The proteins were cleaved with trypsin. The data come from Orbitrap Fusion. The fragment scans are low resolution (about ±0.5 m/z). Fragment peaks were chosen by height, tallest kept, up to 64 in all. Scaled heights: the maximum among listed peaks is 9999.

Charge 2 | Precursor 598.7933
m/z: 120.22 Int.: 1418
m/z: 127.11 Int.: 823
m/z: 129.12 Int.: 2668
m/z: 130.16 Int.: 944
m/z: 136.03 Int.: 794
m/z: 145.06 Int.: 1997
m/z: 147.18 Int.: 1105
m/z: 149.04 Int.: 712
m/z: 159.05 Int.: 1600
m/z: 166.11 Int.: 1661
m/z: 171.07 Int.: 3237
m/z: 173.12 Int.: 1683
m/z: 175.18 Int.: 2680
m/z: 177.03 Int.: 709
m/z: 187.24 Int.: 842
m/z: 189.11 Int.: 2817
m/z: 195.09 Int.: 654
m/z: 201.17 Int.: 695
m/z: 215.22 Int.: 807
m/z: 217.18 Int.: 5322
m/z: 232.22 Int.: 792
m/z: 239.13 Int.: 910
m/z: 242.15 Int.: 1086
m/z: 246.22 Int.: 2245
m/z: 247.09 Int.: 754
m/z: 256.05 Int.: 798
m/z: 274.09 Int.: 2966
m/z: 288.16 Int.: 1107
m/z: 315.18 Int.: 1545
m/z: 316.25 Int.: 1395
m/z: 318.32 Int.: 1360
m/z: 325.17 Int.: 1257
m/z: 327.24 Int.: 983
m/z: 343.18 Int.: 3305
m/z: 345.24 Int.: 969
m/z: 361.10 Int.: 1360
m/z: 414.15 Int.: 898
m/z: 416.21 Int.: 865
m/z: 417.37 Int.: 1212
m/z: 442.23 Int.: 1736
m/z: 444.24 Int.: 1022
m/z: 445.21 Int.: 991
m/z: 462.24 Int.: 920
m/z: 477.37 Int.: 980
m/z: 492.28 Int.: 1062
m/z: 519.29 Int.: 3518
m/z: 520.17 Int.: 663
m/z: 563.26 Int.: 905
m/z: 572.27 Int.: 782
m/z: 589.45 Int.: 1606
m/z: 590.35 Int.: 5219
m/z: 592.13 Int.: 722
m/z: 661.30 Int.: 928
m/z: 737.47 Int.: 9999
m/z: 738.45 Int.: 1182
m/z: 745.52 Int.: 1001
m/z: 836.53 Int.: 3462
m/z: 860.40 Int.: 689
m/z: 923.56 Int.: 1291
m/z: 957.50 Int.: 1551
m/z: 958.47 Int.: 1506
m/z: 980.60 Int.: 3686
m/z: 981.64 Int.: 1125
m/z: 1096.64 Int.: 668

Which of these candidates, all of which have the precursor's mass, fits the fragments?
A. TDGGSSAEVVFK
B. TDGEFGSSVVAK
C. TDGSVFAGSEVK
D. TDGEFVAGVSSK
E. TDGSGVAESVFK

TDGSVFAGSEVK, candidate C.

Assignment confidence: high
Labelled peaks:
147.18  y1 +K
246.22  y2 +V
462.24  y4 +SE
519.29  y5 +G
590.35  y6 +A
737.47  y7 +F
836.53  y8 +V
923.56  y9 +S
980.60  y10 +G
217.18  b2 +TD
274.09  b3 +G
361.10  b4 +S
129.12  y1-18
444.24  y4-18
572.27  y6-18
256.05  b3-18
343.18  b4-18
442.23  b5-18
189.11  a2
120.22  immonium F
520.17  y5 isotope
738.45  y7 isotope
981.64  y10 isotope